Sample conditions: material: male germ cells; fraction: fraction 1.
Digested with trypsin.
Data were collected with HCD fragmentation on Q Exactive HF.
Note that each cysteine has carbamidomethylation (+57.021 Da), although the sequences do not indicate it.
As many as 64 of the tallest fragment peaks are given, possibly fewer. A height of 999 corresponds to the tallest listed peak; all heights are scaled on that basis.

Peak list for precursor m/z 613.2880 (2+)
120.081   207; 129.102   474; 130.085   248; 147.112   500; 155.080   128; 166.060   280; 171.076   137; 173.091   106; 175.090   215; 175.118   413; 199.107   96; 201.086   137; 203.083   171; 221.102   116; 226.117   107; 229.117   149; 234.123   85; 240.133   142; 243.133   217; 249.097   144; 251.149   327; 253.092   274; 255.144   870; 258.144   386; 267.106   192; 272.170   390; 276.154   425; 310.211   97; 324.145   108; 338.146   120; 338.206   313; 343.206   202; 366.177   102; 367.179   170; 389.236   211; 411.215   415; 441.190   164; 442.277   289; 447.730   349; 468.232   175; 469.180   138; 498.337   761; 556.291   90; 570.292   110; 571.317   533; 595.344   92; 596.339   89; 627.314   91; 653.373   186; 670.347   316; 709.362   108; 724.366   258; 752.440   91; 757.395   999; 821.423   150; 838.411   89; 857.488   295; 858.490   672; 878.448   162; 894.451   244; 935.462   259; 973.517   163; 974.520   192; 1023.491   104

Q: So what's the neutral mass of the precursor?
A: Mass (neutral) 1224.561 Da, computed as (m/z − 1.00728) × 2.

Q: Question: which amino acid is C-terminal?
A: Arginine (R)

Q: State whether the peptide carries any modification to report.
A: The answer is no.

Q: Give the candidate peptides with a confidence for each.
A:
1. MAEHWEVAPR	0.99

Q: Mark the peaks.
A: y6 (757.40) | y2-NH3 (255.14) | y5 (571.32) | y1 (175.12) | y2 (272.17) | y7^2+ (447.73) | y4 (442.28) | y7 (894.45) | a2 (175.09) | y3 (343.21) | b2 (203.08) | a4 (441.19) | b4 (469.18) | int(AEH) (338.15) | y8 (1023.49)

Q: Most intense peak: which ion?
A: It is y6 at m/z 757.395: the last 6 residues (WEVAPR), charge 1+.

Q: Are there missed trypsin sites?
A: No.

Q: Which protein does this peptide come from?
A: YLP motif-containing protein 1 (Ylpm1, Q9R0I7), residues 1223 to 1232.